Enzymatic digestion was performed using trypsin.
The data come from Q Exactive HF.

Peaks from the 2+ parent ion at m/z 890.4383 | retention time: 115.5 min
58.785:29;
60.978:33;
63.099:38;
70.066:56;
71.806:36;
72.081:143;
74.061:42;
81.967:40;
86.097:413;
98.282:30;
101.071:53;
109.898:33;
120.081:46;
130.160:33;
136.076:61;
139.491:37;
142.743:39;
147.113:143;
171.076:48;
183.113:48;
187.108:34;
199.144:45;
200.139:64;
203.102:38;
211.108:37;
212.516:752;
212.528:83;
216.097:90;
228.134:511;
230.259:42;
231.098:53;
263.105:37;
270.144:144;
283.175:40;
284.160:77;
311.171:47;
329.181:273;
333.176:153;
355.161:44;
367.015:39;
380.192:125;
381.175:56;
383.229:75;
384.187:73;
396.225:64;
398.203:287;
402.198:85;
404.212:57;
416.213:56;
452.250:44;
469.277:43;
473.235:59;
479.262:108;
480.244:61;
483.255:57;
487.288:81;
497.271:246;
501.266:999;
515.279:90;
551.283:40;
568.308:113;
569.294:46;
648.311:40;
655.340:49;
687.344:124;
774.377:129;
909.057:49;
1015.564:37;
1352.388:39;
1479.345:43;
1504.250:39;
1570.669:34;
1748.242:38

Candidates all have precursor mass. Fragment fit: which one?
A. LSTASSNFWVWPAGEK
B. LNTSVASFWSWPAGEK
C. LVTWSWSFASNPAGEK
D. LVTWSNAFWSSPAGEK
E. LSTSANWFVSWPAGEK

B.

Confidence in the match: high, 99%
Annotation: P immonium at 70.066; V immonium at 72.081; T immonium at 74.061; L/I immonium at 86.097; F immonium at 120.081; y(1) at 147.113; int SV at 187.108; a(2) at 200.139; b(2)-NH3 at 211.108; int NT at 216.097; b(2) at 228.134; b(3)-H2O at 311.171; b(3) at 329.181; y(3) at 333.176; int PAGE at 355.161; b(4)-H2O at 398.203; int NTSV at 402.198; y(4) at 404.212; b(4) at 416.213; y(5)-H2O at 483.255; a(5) at 487.288; b(5)-H2O at 497.271; y(5) at 501.266; b(5) at 515.279; b(6)-H2O at 568.308; b(6)-NH3 at 569.294; b(7)-H2O at 655.340; y(6) at 687.344; y(7) at 774.377